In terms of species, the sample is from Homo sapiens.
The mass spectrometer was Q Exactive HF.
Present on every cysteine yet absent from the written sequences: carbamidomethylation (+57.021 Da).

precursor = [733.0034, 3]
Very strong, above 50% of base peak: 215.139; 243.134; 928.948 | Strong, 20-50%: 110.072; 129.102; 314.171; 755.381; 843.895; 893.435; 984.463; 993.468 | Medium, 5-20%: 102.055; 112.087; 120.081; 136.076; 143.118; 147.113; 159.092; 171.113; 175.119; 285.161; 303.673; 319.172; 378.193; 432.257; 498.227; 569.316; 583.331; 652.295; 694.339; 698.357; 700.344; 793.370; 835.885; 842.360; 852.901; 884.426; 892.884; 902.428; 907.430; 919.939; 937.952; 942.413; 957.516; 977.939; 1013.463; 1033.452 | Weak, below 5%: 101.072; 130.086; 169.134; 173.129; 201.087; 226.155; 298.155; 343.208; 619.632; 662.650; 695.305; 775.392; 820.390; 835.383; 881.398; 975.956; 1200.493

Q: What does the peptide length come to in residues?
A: It contains 19 residues.

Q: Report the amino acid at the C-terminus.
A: Arginine (R)

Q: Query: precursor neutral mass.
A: 2195.988 Da [(m/z − 1.00728) × 3].

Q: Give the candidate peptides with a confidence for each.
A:
1. LEAVTARS[Phospho]FEEEGEHLGSR - 98%

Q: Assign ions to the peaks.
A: 102.06 = E immonium | 110.07 = H immonium | 112.09 = R-NH3 immonium | 120.08 = F immonium | 143.12 = int(AV-CO) | 171.11 = int(AV) | 175.12 = y1 | 201.09 = int(EA) | 215.14 = a2 | 243.13 = b2 | 285.16 = y5++ | 314.17 = b3 | 319.17 = y3 | 378.19 = y7++ | 432.26 = y4 | 498.23 = y9-H2O++ | 569.32 = y5 | 652.30 = y17+++ | 695.31 = y18+++ | 698.36 = y6 | 700.34 = parent-H3PO4+++ | 755.38 = y7 | 793.37 = y14-H3PO4++ | 842.36 = y14++ | 843.90 = y15-H3PO4++ | 884.43 = y8 | 892.88 = y15++ | 893.44 = y16-H3PO4++ | 928.95 = y17-H3PO4++ | 942.41 = y16++ | 957.52 = b9-H3PO4 | 977.94 = y17++ | 993.47 = y18-H3PO4++ | 1013.46 = y9 | 1033.45 = y18-H2O++